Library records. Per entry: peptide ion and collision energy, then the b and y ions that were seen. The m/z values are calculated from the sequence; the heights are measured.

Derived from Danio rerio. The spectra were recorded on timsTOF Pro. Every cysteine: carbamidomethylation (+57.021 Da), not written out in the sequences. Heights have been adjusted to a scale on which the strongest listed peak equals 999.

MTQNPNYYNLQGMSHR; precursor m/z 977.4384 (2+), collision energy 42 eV
-----
[312.178, 98] [y2]
[361.154, 391] [b3]
[399.210, 749] [y3]
[475.197, 999] [b4]
[530.250, 467] [y4]
[572.250, 369] [b5]
[587.272, 739] [y5]
[715.330, 489] [y6]
[828.414, 282] [y7]
[849.356, 510] [b7]
[942.457, 489] [y8]
[1012.419, 380] [b8]
[1105.521, 282] [y9]
[1239.546, 391] [b10]
-----

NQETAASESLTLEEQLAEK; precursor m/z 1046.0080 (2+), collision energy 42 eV
-----
[347.193, 579] [y3]
[372.151, 500] [b3]
[460.277, 145] [y4]
[473.199, 999] [b4]
[588.335, 276] [y5]
[615.273, 710] [b6]
[702.305, 500] [b7]
[717.378, 605] [y6]
[831.348, 118] [b8]
[846.420, 368] [y7]
[918.380, 342] [b9]
[959.504, 447] [y8]
[1031.464, 355] [b10]
[1060.552, 526] [y9]
[1260.668, 118] [y11]
[1374.638, 118] [b13]
[1389.711, 302] [y12]
[1503.681, 118] [b14]
-----

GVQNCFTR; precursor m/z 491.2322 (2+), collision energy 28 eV
-----
[276.167, 248] [y2]
[285.156, 299] [b3]
[423.235, 140] [y3]
[559.229, 146] [b5]
[583.266, 649] [y4]
[697.309, 999] [y5]
[807.345, 76] [b7]
[825.367, 789] [y6]
-----

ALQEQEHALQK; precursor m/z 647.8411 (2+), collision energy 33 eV
-----
[313.187, 500] [b3]
[388.255, 363] [y3]
[442.230, 984] [b4]
[459.293, 136] [y4]
[570.288, 454] [b5]
[596.352, 726] [y5]
[699.331, 939] [b6]
[725.394, 454] [y6]
[836.390, 999] [b7]
[853.453, 681] [y7]
[907.427, 136] [b8]
[982.495, 394] [y8]
[1020.511, 318] [b9]
-----

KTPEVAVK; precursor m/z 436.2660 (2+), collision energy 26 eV
-----
[246.181, 441] [y2]
[317.218, 345] [y3]
[327.203, 257] [b3]
[416.287, 375] [y4]
[456.245, 345] [b4]
[545.329, 81] [y5]
[555.314, 162] [b5]
[626.351, 294] [b6]
[642.382, 999] [y6]
[725.419, 147] [b7]
[743.430, 668] [y7]
-----

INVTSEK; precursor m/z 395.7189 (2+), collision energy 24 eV
-----
[228.134, 622] [b2]
[276.155, 608] [y2]
[327.203, 478] [b3]
[363.187, 811] [y3]
[464.235, 898] [y4]
[563.304, 594] [y5]
[644.325, 521] [b6]
[677.346, 999] [y6]
-----

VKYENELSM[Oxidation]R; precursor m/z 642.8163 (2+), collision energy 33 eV
-----
[228.171, 550] [b2]
[322.154, 158] [y2]
[391.234, 677] [b3]
[409.186, 619] [y3]
[520.277, 253] [b4]
[522.270, 917] [y4]
[634.320, 291] [b5]
[651.313, 461] [y5]
[763.362, 240] [b6]
[765.356, 664] [y6]
[876.446, 158] [b7]
[894.399, 999] [y7]
[1057.462, 702] [y8]
[1185.557, 57] [y9]
-----

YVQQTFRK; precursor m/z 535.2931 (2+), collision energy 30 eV
-----
[263.139, 517] [b2]
[303.214, 517] [y2]
[391.198, 438] [b3]
[450.282, 587] [y3]
[519.256, 88] [b4]
[551.330, 798] [y4]
[620.304, 219] [b5]
[679.389, 999] [y5]
[767.372, 193] [b6]
[807.447, 929] [y6]
[906.516, 254] [y7]
[923.473, 324] [b7]
-----

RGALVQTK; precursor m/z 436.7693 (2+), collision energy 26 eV
-----
[248.160, 148] [y2]
[285.167, 108] [b3]
[376.219, 44] [y3]
[398.251, 546] [b4]
[475.287, 182] [y4]
[497.319, 955] [b5]
[588.372, 162] [y5]
[625.378, 999] [b6]
[716.430, 133] [y7]
[726.426, 320] [b7]
-----

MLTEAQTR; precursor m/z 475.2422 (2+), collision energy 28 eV
-----
[245.132, 256] [b2]
[346.180, 65] [b3]
[404.225, 143] [y3]
[475.262, 375] [y4]
[604.305, 725] [y5]
[705.353, 999] [y6]
[818.437, 65] [y7]
-----

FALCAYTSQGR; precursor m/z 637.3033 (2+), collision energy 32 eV
-----
[219.113, 917] [b2]
[332.197, 999] [b3]
[360.199, 958] [y3]
[447.231, 712] [y4]
[492.228, 602] [b4]
[548.279, 999] [y5]
[563.265, 260] [b5]
[711.342, 602] [y6]
[726.328, 274] [b6]
[782.379, 698] [y7]
[914.408, 123] [b8]
[942.410, 862] [y8]
[1055.494, 329] [y9]
-----

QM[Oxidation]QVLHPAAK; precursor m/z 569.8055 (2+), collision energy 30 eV
-----
[218.150, 999] [y2]
[276.101, 583] [b2]
[289.187, 535] [y3]
[386.240, 690] [y4]
[404.160, 262] [b3]
[503.228, 238] [b4]
[523.299, 511] [y5]
[616.312, 440] [b5]
[636.383, 642] [y6]
[735.451, 559] [y7]
[753.371, 262] [b6]
[863.510, 345] [y8]
[921.461, 963] [b8]
[992.498, 250] [b9]
[1010.545, 535] [y9]
-----

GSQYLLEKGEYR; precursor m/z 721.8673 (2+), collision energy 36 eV
-----
[273.119, 41] [b3]
[338.182, 123] [y2]
[436.183, 278] [b4]
[467.225, 176] [y3]
[524.246, 650] [y4]
[549.267, 248] [b5]
[652.341, 659] [y5]
[662.351, 227] [b6]
[781.384, 999] [y6]
[791.393, 79] [b7]
[894.468, 807] [y7]
[919.488, 19] [b8]
[976.510, 39] [b9]
[1007.552, 631] [y8]
[1105.552, 86] [b10]
[1170.615, 134] [y9]
-----

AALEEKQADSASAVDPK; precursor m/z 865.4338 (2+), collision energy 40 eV
-----
[244.166, 905] [y2]
[256.166, 773] [b3]
[359.193, 698] [y3]
[385.208, 170] [b4]
[514.251, 528] [b5]
[529.298, 999] [y5]
[616.330, 716] [y6]
[642.346, 547] [b6]
[687.367, 377] [y7]
[770.404, 848] [b7]
[774.399, 792] [y8]
[889.426, 396] [y9]
[960.463, 735] [y10]
[1114.537, 923] [b11]
[1345.659, 189] [y13]
-----